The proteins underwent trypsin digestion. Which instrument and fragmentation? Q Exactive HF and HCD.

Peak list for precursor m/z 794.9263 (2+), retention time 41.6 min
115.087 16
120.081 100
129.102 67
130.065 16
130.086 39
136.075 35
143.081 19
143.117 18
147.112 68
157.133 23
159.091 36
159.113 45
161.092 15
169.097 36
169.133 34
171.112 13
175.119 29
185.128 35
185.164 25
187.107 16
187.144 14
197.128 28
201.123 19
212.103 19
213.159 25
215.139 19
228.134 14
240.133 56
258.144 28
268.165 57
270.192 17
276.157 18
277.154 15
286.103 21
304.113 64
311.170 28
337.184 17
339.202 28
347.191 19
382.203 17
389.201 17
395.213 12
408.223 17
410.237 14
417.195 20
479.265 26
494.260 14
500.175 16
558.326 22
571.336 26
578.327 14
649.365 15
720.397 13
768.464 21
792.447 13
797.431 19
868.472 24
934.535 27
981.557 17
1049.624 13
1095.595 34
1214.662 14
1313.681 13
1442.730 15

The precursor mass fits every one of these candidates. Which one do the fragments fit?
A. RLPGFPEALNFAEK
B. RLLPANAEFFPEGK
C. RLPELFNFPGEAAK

(A)
b and y ions matched to peaks: 12 for A, 3 for B and 3 for C.

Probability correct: 99%
Fragment assignments:
147.112	y(1)
276.157	y(2)
347.191	y(3)
494.260	y(4)
270.192	b(2)
571.336	b(5)
797.431	b(7)
868.472	b(8)
981.557	b(9)
1095.595	b(10)
1313.681	b(12)
1442.730	b(13)
129.102	y(1)-H2O
130.086	y(1)-NH3
258.144	y(2)-H2O
268.165	int. LPG
120.081	Imm-F